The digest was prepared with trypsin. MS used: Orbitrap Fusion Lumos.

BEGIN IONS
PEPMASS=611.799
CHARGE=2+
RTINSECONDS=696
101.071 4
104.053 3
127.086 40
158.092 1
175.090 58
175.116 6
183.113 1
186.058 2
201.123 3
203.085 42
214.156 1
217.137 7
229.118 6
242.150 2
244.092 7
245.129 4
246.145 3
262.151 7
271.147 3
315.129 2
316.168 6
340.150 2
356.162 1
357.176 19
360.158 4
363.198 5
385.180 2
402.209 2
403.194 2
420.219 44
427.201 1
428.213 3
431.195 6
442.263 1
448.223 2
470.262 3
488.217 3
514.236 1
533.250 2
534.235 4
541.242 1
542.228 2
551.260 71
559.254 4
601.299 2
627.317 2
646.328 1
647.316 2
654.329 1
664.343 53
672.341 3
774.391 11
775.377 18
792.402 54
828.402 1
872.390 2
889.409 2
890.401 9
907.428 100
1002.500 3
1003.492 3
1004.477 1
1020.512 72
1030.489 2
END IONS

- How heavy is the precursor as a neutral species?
  Taking the proton mass 1.00728 off the m/z and then multiplying by 2 gives 1221.583 Da.

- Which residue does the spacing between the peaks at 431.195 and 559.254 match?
  Observed 128.059, residue mass 128.059, matched to glutamine (Q).

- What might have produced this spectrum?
  AMLDQLMGTSR
Conf.: 99%

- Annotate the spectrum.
  101.07 immonium Q; 104.05 immonium M; 158.09 y1-NH3+; 175.09 a2+; 201.12 LD-CO internal; 203.09 b2+; 214.16 QL-CO internal; 229.12 LD internal; 242.15 QL internal; 244.09 DQ internal; 262.15 y2+; 316.17 b3+; 357.18 LDQ internal; 360.16 MLD internal; 363.20 y3+; 402.21 y4-H2O+; 403.19 y4-NH3+; 420.22 y4+; 431.20 b4+; 470.26 LDQL internal; 488.22 MLDQ internal; 533.25 y5-H2O+; 534.24 y5-NH3+; 541.24 b5-H2O+; 542.23 b5-NH3+; 551.26 y5+; 559.25 b5+; 646.33 y6-H2O+; 647.32 y6-NH3+; 654.33 b6-H2O+; 664.34 y6+; 672.34 b6+; 774.39 y7-H2O+; 775.38 y7-NH3+; 792.40 y7+; 890.40 y8-NH3+; 907.43 y8+; 1002.50 y9-H2O+; 1003.49 y9-NH3+; 1020.51 y9+

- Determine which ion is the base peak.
  The signal at m/z 907.428 corresponds to y8+, namely the last 8 residues (DQLMGTSR), charge 1+.

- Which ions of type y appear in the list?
  y2, y3, y4, y5, y6, y7, y8 and y9.